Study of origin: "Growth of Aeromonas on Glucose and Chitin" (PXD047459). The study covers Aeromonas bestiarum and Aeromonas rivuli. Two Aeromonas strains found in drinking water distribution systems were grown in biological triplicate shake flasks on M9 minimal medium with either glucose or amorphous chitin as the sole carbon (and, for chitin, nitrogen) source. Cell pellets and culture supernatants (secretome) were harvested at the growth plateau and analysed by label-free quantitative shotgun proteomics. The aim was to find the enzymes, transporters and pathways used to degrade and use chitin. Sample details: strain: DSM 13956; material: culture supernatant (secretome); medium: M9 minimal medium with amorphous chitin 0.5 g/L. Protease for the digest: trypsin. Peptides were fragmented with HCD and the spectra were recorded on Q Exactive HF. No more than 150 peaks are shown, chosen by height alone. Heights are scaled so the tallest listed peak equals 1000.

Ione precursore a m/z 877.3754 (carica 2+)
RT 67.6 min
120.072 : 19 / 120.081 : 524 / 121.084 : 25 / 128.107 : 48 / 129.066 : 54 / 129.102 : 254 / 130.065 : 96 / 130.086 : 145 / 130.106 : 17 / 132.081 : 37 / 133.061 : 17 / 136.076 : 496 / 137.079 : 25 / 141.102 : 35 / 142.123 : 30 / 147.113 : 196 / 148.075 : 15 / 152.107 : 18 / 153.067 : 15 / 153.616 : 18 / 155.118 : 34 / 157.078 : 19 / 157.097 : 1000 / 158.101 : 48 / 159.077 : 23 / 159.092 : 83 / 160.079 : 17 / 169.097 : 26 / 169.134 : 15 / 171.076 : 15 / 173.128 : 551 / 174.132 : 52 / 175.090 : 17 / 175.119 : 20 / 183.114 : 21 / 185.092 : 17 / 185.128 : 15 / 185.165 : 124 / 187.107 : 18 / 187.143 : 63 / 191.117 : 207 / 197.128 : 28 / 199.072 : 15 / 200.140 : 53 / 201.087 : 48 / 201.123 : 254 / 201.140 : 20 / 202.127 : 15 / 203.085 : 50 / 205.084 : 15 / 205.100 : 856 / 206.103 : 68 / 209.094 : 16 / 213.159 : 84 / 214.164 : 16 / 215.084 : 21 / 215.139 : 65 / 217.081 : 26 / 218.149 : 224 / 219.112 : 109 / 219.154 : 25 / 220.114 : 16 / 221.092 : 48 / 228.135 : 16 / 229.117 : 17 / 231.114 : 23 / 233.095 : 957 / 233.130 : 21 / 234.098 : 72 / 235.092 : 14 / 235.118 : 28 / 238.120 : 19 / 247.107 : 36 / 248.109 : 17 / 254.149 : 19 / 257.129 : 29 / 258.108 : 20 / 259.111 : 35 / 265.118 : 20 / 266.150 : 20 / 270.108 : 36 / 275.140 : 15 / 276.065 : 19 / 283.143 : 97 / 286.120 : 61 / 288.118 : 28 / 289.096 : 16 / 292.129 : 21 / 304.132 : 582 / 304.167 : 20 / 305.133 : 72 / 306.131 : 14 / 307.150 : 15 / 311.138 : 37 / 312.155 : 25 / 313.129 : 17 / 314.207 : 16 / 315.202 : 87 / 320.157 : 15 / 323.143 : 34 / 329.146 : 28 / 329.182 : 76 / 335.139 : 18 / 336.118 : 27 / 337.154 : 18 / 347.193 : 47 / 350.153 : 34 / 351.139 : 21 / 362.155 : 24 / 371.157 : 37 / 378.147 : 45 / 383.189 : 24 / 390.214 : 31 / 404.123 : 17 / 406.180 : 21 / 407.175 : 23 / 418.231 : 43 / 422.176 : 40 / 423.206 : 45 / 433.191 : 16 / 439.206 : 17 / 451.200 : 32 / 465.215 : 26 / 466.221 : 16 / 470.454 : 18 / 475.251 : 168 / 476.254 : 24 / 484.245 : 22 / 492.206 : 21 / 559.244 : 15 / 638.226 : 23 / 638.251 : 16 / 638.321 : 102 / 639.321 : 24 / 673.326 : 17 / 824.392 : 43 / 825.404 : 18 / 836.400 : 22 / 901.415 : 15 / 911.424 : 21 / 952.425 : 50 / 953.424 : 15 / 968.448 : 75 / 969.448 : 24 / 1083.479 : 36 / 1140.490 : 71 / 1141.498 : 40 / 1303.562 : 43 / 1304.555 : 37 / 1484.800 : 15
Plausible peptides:
#1 TMAFYGDGSWYGAEAK, probability 0.90
Modified residues: none | Formula: C80H108N18O25S | Calculated mass: 1752.7454 Da | Error: -5.2 ppm | Matched intensity: 63% | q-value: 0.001 | Precursor neutral mass: 1752.736 Da
Annotated peaks: 120.081 imm(F); 121.084 imm(F) M+1; 129.066 internal-GA; 129.102 y1-H2O; 130.086 y1-NH3; 130.106 y1-H2O M+1; 136.076 imm(Y); 137.079 imm(Y) M+1; 147.113 y1; 159.092 imm(W); 175.090 internal-MA-CO; 191.117 internal-AF-CO; 200.140 y2-H2O; 201.087 internal-AE; 201.123 y2-NH3; 202.127 y2-NH3 M+1; 203.085 internal-MA; 205.100 a2; 206.103 a2 M+1; 215.084 b2-H2O; 218.149 y2; 219.112 internal-AF; 219.154 y2 M+1; 220.114 internal-AF M+1; 221.092 internal-YG; 233.095 b2; 234.098 b2 M+1; 258.108 internal-GAE; 283.143 internal-FY-CO; 286.120 b3-H2O; 292.129 internal-YGA; 304.132 b3; 305.133 b3 M+1; 311.138 internal-FY; 329.146 internal-GAEA; 329.182 y3-H2O; 336.118 internal-YGD; 347.193 y3; 350.153 internal-MAF; 418.231 y4; 423.206 a4; 433.191 b4-H2O; 451.200 b4; 475.251 y5; 476.254 y5 M+1; 638.321 y6; 639.321 y6 M+1; 824.392 y7; 911.424 y8; 968.448 y9; 969.448 y9 M+1; 1083.479 y10; 1140.490 y11; 1141.498 y11 M+1; 1303.562 y12; 1304.555 y12 M+1